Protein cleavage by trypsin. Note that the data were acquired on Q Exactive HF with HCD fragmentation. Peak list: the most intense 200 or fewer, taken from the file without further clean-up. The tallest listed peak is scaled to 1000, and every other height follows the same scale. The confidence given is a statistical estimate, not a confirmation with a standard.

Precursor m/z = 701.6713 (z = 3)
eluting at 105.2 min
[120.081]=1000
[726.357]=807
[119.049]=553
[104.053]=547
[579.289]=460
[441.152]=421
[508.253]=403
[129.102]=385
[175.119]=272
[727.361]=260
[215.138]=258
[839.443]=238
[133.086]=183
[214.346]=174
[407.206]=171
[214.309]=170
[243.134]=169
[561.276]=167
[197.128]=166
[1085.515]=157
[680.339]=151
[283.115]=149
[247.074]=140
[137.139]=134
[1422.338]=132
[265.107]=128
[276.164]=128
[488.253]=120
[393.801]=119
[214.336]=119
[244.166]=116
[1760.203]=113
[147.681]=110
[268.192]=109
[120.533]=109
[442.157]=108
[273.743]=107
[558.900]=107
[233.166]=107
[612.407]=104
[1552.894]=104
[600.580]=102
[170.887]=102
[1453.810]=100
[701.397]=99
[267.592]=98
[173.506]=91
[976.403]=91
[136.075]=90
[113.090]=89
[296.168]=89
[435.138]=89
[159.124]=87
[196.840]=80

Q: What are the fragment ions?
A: 175.12: y1 +R; 276.16: y2 +T; 407.21: y3 +M; 508.25: y4 +T; 579.29: y5 +A; 726.36: y6 +F; 839.44: y7 +L; 1085.52: y9 +DM; 243.13: b2 +EL; 561.28: y5-18; 215.14: a2; 247.07: internal-MD; 435.14: internal-GMMD; 104.05: immonium M; 120.08: immonium F; 727.36: y6 iso1

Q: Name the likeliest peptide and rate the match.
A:
1. ELLETLGMMDMLFATMTR [firm, 99%]

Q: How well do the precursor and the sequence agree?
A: By calculation the m/z is 701.6713, which means an error of 0.0 ppm.

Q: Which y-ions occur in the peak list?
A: y1, y2, y3, y4, y5, y6, y7 and y9.

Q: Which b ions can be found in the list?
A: b2.